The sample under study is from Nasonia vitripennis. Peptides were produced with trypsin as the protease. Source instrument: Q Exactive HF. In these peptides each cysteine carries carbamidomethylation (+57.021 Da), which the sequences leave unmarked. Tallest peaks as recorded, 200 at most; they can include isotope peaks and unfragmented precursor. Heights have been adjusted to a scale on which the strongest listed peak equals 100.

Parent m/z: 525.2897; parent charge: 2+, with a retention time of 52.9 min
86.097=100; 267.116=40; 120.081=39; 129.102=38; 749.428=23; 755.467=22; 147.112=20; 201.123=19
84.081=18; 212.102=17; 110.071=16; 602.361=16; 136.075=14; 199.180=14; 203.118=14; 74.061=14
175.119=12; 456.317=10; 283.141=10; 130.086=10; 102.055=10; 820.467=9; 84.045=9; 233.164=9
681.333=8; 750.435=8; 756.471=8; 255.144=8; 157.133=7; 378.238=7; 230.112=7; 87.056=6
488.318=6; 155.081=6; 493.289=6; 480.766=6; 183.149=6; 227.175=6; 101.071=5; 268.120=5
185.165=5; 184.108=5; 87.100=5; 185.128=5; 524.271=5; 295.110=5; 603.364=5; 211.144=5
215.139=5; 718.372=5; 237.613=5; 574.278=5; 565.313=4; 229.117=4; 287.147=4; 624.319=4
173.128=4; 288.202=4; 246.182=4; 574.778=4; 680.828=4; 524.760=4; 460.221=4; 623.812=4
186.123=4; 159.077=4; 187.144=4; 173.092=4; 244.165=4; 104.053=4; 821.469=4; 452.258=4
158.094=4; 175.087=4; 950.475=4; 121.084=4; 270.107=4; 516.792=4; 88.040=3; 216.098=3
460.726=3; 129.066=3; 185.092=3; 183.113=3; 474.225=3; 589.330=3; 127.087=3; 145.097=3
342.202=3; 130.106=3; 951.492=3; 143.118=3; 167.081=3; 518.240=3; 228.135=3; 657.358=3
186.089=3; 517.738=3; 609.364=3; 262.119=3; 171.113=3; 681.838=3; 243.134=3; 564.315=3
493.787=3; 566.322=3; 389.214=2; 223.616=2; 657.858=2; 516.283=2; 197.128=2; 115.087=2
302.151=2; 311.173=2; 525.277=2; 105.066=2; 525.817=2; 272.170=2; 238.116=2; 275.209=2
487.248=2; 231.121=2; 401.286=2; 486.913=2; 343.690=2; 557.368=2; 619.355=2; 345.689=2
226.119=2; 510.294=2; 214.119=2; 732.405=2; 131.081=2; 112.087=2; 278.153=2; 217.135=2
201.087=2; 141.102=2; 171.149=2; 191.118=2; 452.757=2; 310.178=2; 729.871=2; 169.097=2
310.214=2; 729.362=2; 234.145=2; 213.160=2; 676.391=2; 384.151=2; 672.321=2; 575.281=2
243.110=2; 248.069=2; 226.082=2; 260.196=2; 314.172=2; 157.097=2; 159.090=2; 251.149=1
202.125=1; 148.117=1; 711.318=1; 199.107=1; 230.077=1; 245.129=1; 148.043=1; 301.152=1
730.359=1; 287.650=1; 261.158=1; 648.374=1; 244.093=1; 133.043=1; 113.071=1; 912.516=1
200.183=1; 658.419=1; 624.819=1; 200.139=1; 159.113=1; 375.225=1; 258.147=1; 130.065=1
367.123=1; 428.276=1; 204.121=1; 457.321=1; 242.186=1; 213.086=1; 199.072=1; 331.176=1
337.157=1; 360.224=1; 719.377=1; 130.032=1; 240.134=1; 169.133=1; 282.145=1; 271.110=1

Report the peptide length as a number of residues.
The peptide is 10 residues long.

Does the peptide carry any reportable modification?
No modification to report.

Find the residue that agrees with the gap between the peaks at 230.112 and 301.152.
Measured gap 71.040 versus residue mass 71.037: a match to alanine (A).

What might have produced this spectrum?
- AGTAFNSLIR - firm, 99%

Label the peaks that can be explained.
74.061 is imm T, 86.097 is imm L/I, 87.056 is imm N, 87.100 is imm L/I isotope, 101.071 is a2, 112.087 is imm R-NH3, 120.081 is imm F, 121.084 is imm F isotope, 129.066 is b2, 158.094 is y1-NH3, 175.119 is y1, 212.102 is b3-H2O, 230.112 is b3, 283.141 is b4-H2O, 288.202 is y2, 301.152 is b4, 401.286 is y3, 452.258 is y8-H2O++, 452.757 is y8-H2O++ isotope, 480.766 is y9-H2O++, 488.318 is y4, 516.283 is p-H2O++, 602.361 is y5, 603.364 is y5 isotope, 732.405 is y6-NH3, 749.428 is y6, 750.435 is y6 isotope, 820.467 is y7, 821.469 is y7 isotope

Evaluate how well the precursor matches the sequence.
Taking 525.2905 as the calculated m/z, the error equals -1.6 ppm.